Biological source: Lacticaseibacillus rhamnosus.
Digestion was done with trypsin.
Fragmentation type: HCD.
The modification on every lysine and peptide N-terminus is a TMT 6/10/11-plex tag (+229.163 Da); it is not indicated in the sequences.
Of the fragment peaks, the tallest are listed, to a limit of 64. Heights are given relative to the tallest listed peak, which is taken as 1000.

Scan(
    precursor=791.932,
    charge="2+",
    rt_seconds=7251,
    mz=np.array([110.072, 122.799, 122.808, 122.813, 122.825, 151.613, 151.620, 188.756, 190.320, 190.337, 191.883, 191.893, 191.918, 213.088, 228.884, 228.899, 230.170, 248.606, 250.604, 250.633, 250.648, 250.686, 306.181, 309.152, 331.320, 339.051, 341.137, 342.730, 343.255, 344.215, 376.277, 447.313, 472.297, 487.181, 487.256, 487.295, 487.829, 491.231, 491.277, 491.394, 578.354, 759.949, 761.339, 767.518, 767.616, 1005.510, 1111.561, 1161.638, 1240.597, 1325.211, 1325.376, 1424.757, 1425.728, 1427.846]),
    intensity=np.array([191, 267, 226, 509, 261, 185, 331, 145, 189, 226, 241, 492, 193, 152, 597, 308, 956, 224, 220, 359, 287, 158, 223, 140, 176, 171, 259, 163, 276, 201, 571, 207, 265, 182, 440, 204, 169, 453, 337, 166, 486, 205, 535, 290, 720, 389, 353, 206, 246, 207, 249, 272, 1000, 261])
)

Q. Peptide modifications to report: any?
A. No.

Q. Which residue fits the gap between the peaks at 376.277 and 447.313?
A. The observed gap, 71.036, agrees with the residue mass of alanine (A), 71.037.

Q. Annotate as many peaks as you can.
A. 376.277 -> y1 +K, 447.313 -> y2 +A, 578.354 -> y3 +M, 1111.561 -> y8, 343.255 -> b1 +I, 472.297 -> b2 +E, 1005.510 -> b7, 230.170 -> intact tag

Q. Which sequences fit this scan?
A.
- IEGFDVDMAK: secure

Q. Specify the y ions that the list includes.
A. y1, y2, y3 and y8.

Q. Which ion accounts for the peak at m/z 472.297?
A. The annotation at m/z 472.297 is b2, which stands for the first 2 residues (IE), charge 1+.

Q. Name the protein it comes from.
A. Glutamate ABC transporter substrate-binding protein (HWN39_11675, A0A7Y7QHL9), residues 64 to 73; number of other genes with the same peptide: 3.